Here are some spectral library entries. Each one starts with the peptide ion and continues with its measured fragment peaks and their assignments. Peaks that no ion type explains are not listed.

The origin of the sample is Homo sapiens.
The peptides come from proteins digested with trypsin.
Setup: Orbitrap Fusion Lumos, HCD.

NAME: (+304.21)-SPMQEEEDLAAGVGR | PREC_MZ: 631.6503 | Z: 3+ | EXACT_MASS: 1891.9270
M/Z, RelativeIntensity, Annotation
175.118, 13, y1+
215.113, 9, y2-NH3+
232.140, 23, y2+
241.081, 26, internal-EE-H2O
258.108, 10, internal-QE
259.092, 14, internal-EE
357.158, 8, internal-PMQ
388.229, 45, y4+
392.246, 98, b1+
459.267, 66, y5+
530.304, 81, y6+
592.344, 18, a3+
620.339, 100, b3+
643.387, 43, y7+
720.403, 8, a4+
748.398, 48, b4+
758.414, 49, y8+
869.445, 8, y9-H2O+
877.441, 26, b5+
887.457, 39, y9+
1006.483, 8, b6+
1016.499, 28, y10+
1127.531, 7, y11-H2O+
1145.541, 21, y11+
1250.552, 21, b8+
Conf.: secure

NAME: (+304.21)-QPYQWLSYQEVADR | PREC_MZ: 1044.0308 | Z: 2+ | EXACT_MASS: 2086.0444
M/Z, RelativeIntensity, Annotation
136.076, 2, imm. Y
158.092, 3, y1-NH3+
175.119, 29, y1+
233.128, 4, internal-PY-CO
261.123, 2, internal-PY
290.145, 3, y2+
305.214, 13, tag ion
344.156, 2, y3-NH3+
361.183, 4, y3+
389.181, 9, internal-PYQ
405.278, 27, a1+
433.273, 100, b1+
460.251, 11, y4+
575.260, 5, internal-PYQW
589.294, 3, y5+
665.393, 4, a3+
688.345, 3, internal-PYQWL
693.388, 9, b3+
717.352, 3, y6+
793.452, 2, a4+
821.447, 13, b4+
880.415, 5, y7+
967.446, 13, y8+
968.449, 14, y8+ iso1
979.528, 3, a5+
1007.526, 5, b5+
1080.530, 13, y9+
1120.610, 4, b6+
1121.609, 5, b6+ iso1
1266.609, 11, y10+
1377.649, 2, y11-NH3+
1394.666, 4, y11+
1654.780, 16, y13+
Conf.: secure

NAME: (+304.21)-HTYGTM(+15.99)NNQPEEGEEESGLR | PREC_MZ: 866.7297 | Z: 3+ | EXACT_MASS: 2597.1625
M/Z, RelativeIntensity, Annotation
175.118, 6, y1+
199.107, 5, internal-PE-CO
227.102, 5, internal-PE
345.224, 4, y3+
356.144, 3, internal-PEE
382.206, 4, b4++
414.278, 5, a1+
423.724, 12, b5-H2O++
432.256, 10, y4+
432.730, 8, b5++
442.273, 18, b1+
497.242, 8, b6-H2O++
506.248, 4, b6++
543.321, 14, b2+
561.298, 8, y5+
563.269, 6, b7++
611.284, 4, b8-H2O++
611.781, 6, b8-NH3++
616.275, 6, y11++
620.291, 14, b8++
671.298, 3, y12-H2O++
675.807, 7, b9-NH3++
678.389, 4, a3+
684.320, 7, b9++
688.372, 4, b3-H2O+
690.340, 9, y6+
706.383, 13, b3+
763.405, 9, b4+
819.382, 4, y7+
846.442, 6, b5-H2O+
864.453, 9, b5+
876.404, 27, y8+
987.436, 6, y9-H2O+
1005.446, 19, y9+
1011.489, 3, b6+
1061.531, 3, b7-CH4SO+
1116.477, 4, y10-H2O+
1134.489, 11, y10+
1175.576, 3, b8-CH4SO+
1213.531, 6, y11-H2O+
1231.542, 100, y11+
1239.575, 3, b8+
1342.577, 8, y12-NH3+
1359.600, 4, y12+
1367.632, 3, b9+
Conf.: secure

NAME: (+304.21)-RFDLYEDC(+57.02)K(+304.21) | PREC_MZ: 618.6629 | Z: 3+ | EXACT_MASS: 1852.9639
M/Z, RelativeIntensity, Annotation
136.075, 26, imm. Y
305.214, 12, tag ion
362.209, 100, b3++
418.751, 6, b4++
451.320, 26, y1+
500.283, 11, b5++
564.804, 21, b6++
611.351, 57, y2+
622.317, 81, b7++
688.335, 6, y8-H2O++
706.384, 38, b3-NH3+
723.411, 30, b3+
726.377, 36, y3+
819.468, 29, b4-NH3+
836.494, 8, b4+
837.409, 8, y4-H2O+
855.420, 25, y4+
971.563, 7, a5+
982.530, 8, b5-NH3+
999.558, 8, b5+
1018.483, 11, y5+
1100.605, 8, a6+
1128.600, 15, b6+
1131.566, 24, y6+
1243.628, 49, b7+
Conf.: secure

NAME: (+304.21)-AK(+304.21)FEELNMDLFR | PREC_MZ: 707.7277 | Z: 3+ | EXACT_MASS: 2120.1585
M/Z, RelativeIntensity, Annotation
120.081, 38, imm. F
175.119, 67, y1+
305.161, 12, y2-NH3+
305.214, 26, tag ion
322.188, 10, y2+
376.252, 14, b1+
404.781, 12, b2++
435.271, 100, y3+
478.316, 8, b3++
607.358, 35, b5++
663.900, 14, b6++
681.339, 9, y5+
720.922, 22, b7++
795.382, 9, y6+
843.955, 74, b9++
873.464, 20, y11++
900.496, 8, b10++
908.466, 24, y7+
1037.509, 22, y8+
1166.552, 15, y9+
1313.621, 26, y10+
Conf.: secure

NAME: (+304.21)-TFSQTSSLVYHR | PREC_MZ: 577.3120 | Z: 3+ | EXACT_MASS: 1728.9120
M/Z, RelativeIntensity, Annotation
110.071, 7, imm. H
120.081, 31, imm. F
158.092, 5, y1-NH3+
175.119, 42, y1+
216.098, 8, internal-SQ
295.151, 12, y2-NH3+
301.129, 8, internal-YH
305.214, 5, tag ion
344.200, 5, y5++
406.262, 64, b1+
458.214, 10, y3-NH3+
475.241, 72, y3+
525.335, 12, a2+
535.320, 9, b2-H2O+
553.330, 100, b2+
557.282, 5, y4-NH3+
574.309, 81, y4+
612.368, 9, a3+
622.352, 38, b3-H2O+
640.362, 60, b3+
687.393, 43, y5+
740.426, 10, a4+
750.410, 11, b4-H2O+
768.420, 50, b4+
774.424, 72, y6+
843.444, 5, y7-H2O+
844.433, 5, y7-NH3+
851.457, 6, b5-H2O+
861.456, 87, y7+
869.468, 6, b5+
938.488, 4, b6-H2O+
944.492, 4, y8-H2O+
956.501, 4, b6+
962.503, 64, y8+
1025.520, 13, b7-H2O+
1043.532, 8, b7+
1073.537, 5, y9-NH3+
Conf.: secure